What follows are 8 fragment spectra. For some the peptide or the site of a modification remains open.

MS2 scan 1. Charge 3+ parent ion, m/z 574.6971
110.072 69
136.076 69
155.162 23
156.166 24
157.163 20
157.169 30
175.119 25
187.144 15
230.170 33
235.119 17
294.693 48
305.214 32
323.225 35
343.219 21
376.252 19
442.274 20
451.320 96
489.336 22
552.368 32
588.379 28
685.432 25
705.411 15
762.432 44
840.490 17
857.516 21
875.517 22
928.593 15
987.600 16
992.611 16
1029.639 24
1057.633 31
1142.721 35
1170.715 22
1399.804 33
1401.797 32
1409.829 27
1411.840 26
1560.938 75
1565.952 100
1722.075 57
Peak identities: [(451.320, "y1"), (1722.075, "prec"), (1142.721, "a8"), (305.214, "tag ion"), (552.368, "y2"), (1057.633, "b7"), (1029.639, "a7"), (1170.715, "b8"), (857.516, "b5"), (840.490, "b5-NH3")]
Possible peptides:
#1 [TMTpro]-RPELGVTLTK[TMTpro] | strong, 90%

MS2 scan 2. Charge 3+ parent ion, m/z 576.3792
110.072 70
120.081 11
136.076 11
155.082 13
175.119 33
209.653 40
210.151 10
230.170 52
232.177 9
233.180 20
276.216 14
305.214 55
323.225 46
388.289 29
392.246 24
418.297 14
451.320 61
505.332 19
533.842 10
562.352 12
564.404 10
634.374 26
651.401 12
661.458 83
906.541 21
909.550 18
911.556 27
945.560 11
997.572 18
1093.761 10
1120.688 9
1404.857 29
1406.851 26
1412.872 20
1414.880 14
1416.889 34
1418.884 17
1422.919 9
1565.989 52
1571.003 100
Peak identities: [(661.458, "y3"), (451.320, "y1"), (305.214, "tag ion"), (634.374, "b3"), (418.297, "b1"), (533.842, "b4^2"), (564.404, "y2"), (1093.761, "y4")]
Possible peptides:
#1 [TMTpro]-LESK[TMTpro]PLK[TMTpro] | moderate, 75%
#2 [TMTpro]-SLK[TMTpro]EPLK[TMTpro] | very weak, 15%
More than one sequence is compatible with the scan.

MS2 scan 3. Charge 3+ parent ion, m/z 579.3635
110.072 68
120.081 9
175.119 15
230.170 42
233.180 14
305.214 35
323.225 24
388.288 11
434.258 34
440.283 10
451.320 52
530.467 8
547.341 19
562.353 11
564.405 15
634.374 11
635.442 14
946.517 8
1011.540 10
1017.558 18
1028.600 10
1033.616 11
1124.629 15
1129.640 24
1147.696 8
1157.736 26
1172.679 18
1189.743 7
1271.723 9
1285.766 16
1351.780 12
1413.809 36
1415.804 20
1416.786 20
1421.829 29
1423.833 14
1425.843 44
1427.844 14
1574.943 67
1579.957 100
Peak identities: none
Possible peptides: not identified

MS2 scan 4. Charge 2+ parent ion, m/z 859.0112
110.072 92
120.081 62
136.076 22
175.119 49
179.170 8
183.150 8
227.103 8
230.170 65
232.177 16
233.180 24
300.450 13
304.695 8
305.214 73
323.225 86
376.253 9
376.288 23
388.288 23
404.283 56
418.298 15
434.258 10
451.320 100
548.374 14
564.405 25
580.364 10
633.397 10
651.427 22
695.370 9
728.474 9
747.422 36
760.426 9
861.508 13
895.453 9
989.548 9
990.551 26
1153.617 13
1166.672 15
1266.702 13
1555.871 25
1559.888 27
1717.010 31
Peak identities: none
Possible peptides: none found

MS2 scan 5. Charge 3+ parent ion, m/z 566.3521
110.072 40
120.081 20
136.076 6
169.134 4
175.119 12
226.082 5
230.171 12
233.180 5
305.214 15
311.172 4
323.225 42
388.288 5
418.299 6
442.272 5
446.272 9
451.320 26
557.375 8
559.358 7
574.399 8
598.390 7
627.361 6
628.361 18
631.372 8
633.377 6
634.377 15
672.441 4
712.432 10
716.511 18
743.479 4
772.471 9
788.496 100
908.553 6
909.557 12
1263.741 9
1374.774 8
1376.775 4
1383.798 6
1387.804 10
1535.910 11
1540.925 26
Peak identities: none
Possible peptides: unidentified

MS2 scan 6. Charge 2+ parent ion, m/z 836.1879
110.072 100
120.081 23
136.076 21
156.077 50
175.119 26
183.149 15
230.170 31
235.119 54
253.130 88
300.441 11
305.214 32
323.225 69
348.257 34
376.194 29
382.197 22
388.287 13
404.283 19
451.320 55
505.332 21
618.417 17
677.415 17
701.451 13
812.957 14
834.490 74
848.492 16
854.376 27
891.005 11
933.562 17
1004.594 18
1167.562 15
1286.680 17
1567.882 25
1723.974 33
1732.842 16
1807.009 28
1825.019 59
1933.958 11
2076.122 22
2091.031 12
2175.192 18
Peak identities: none
Possible peptides: unassigned

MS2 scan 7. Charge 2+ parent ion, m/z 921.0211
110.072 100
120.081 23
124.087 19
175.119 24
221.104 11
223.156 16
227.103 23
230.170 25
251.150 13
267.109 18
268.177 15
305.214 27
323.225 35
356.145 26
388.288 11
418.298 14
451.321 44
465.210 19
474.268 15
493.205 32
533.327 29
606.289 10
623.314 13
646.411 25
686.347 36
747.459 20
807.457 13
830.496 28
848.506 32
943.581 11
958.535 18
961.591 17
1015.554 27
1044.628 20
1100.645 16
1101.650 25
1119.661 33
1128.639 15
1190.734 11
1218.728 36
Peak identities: none
Possible peptides: unidentified

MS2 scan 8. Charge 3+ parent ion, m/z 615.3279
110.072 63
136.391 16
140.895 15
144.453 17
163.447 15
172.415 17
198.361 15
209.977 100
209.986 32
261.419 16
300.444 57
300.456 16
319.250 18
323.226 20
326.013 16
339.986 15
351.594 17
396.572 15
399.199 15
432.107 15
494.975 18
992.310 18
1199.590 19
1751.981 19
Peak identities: none
Possible peptides: no peptide assigned

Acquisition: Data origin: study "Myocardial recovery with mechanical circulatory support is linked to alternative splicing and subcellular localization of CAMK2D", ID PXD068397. The specimen is from Homo sapiens. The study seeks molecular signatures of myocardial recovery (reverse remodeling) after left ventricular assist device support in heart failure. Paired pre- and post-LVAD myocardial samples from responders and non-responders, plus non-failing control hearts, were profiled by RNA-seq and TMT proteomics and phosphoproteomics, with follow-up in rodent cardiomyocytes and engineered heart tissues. Digested with trypsin. Spectra from Q Exactive HF-X. Processing: isotope clusters collapsed and converted to charge 1; other peaks left as measured.